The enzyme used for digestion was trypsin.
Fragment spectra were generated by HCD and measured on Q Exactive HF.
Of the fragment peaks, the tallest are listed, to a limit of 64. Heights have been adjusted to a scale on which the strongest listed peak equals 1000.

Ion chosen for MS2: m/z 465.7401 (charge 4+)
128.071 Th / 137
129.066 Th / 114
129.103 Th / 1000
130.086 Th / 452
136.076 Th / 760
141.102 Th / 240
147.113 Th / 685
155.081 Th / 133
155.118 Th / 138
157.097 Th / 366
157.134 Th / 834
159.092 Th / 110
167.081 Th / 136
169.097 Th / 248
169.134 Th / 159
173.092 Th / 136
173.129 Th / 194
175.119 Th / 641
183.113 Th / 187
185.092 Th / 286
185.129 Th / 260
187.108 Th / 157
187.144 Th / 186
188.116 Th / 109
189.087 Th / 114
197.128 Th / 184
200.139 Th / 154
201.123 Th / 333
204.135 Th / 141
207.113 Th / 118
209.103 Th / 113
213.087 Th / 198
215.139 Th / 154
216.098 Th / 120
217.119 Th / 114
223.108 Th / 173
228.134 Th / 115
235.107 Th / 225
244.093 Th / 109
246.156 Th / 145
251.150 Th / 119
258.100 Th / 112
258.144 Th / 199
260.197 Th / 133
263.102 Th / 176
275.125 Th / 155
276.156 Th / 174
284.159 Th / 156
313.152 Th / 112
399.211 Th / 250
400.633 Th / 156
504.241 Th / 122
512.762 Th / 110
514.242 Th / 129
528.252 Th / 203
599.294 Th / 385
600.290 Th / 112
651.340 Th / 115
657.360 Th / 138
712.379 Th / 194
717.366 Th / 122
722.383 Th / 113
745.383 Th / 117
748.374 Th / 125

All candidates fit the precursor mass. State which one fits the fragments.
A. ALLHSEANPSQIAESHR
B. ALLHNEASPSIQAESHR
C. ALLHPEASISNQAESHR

Choose A, ALLHSEANPSQIAESHR.

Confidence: confident, 99%
Annotation: 157.134 a(2)+, 175.119 y(1)+, 185.129 b(2)+, 313.152 int(PSQ), 399.211 y(3)+, 512.762 y(9)++, 528.252 y(4)+, 599.294 y(5)+, 651.340 b(6)+, 712.379 y(6)+, 722.383 b(7)+